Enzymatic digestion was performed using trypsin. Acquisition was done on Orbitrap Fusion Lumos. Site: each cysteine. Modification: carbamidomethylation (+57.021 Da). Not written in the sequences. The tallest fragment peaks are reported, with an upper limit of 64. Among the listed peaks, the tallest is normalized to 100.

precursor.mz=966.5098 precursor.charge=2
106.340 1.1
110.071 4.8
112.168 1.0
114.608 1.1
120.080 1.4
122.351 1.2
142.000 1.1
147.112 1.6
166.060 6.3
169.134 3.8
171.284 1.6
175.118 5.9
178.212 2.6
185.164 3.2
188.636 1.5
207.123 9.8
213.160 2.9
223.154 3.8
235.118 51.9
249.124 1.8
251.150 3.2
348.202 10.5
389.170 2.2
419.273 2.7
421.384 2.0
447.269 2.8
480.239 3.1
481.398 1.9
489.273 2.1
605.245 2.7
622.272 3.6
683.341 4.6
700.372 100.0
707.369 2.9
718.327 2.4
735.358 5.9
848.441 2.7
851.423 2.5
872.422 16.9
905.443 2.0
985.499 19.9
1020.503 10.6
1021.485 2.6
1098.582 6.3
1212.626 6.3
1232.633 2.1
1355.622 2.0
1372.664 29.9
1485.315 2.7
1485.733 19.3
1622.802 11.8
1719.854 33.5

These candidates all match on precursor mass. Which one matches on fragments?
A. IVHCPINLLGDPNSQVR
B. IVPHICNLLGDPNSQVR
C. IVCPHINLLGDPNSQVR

B, i.e. IVPHICNLLGDPNSQVR. The b and y ion matches total 10 for A, 14 for B and 10 for C.

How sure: 99%
Assignments:
y1 175.118
y4 489.273
y6 700.372
y8 872.422
y9 985.499
y10 1098.582
y11 1212.626
y12 1372.664
y13 1485.733
y14 1622.802
y15 1719.854
b2 213.160
b4 447.269
b11 1232.633
y6-NH3 683.341
y12-NH3 1355.622
y15-H2O++ 851.423
a2 185.164
a4 419.273
internal-PH-CO 207.123
internal-HI-CO 223.154
internal-PH 235.118
internal-HI 251.150
internal-PHI 348.202
internal-PHICN 622.272
internal-PHICNL 735.358
imm(H) 110.071